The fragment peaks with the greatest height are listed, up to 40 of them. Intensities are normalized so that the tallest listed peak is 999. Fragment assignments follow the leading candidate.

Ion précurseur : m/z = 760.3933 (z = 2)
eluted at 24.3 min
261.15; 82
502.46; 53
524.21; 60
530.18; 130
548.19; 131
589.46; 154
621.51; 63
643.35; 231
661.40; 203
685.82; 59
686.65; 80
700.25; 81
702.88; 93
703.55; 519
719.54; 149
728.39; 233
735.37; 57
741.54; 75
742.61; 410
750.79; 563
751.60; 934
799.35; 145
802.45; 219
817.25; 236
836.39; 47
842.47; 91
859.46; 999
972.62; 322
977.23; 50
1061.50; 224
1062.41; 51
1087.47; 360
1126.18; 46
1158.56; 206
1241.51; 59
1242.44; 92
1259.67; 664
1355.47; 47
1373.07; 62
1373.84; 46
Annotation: 261.15 (b2), 502.46 (y4), 530.18 (b5-H2O), 548.19 (b5), 589.46 (y5), 621.51 (y12-H2O 2+), 643.35 (b6-H2O), 661.40 (b6), 700.25 (b7-H2O), 703.55 (y6), 751.60 (prec-H2O 2+), 799.35 (b8-H2O), 802.45 (y7), 817.25 (b8), 842.47 (y8-NH3), 859.46 (y8), 972.62 (y9), 1087.47 (y10), 1158.56 (y11), 1241.51 (y12-H2O), 1242.44 (b12-H2O), 1259.67 (y12)
Assignment: IM[Oxidation]TADLGVNSNQLK (0.99)
Mods: oxidation on M2
Calculated mass: 1518.7712 Da
Mass error: +0.6 ppm
Backbone bonds with an ion: 9 of 13
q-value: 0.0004

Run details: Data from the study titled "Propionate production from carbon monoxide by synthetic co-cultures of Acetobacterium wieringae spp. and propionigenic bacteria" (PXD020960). The study's record names Acetobacterium wieringae and Anaerotignum neopropionicum DSM 3847. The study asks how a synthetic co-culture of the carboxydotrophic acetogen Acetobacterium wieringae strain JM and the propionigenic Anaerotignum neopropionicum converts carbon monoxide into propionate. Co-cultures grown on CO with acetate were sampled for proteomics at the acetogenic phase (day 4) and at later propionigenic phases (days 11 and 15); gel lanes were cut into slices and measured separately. The sample: strain: Acetobacterium wieringae strain JM + Anaerotignum neopropionicum DSM 3847; material: cell pellet; treatment: carbon monoxide with 20 mM acetate; medium: basal medium with 1 mM formate, 0.1 g/L yeast extract, 20 mM acetate, CO/N2/CO2 (50:30:20) headspace; time: day 15; extract: SDS lysate, in-gel trypsin digest; fraction: gel slice 2. Protein digestion was performed with trypsin. Fragmentation was carried out by CID, with LTQ Orbitrap as the instrument. Expect fragment mass errors of up to 0.5 m/z.